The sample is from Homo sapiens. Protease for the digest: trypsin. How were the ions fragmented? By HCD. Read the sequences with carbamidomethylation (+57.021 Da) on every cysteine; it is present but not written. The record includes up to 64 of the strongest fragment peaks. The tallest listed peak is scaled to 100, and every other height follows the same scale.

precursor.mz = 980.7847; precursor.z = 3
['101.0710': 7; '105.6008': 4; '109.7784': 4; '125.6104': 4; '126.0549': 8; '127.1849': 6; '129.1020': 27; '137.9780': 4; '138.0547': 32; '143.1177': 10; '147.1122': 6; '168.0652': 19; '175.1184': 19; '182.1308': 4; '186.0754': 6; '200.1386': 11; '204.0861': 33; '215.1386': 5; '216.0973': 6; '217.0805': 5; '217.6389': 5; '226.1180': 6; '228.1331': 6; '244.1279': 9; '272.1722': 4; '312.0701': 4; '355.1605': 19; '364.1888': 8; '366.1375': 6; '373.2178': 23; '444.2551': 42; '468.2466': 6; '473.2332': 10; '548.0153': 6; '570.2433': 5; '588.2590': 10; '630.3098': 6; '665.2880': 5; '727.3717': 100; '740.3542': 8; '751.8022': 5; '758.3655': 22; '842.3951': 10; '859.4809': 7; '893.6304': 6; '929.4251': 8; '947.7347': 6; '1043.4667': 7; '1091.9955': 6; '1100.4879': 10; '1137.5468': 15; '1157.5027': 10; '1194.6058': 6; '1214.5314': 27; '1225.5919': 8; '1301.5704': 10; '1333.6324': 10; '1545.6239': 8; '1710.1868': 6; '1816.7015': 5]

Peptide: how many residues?
It contains 31 residues.

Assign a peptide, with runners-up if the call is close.
GIDKTN[Deamidated]GAPEQIGLDESGGGGGSDPGEAPTR (confident)

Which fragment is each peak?
101.0710 is Imm-Q, 143.1177 is a2, 175.1184 is y1, 217.0805 is int. TN[Deamidated], 226.1180 is int. GAP, 244.1279 is int. DK, 355.1605 is int. PEQ, 364.1888 is y7²⁺, 373.2178 is y3, 444.2551 is y4, 468.2466 is int. PEQI, 630.3098 is b6, 727.3717 is y7, 740.3542 is b8-H2O, 758.3655 is b8, 842.3951 is y8, 929.4251 is y9, 1043.4667 is y11, 1091.9955 is y23²⁺, 1100.4879 is y12, 1157.5027 is y13, 1214.5314 is y14, 1225.5919 is b12, 1301.5704 is y15, 1545.6239 is y17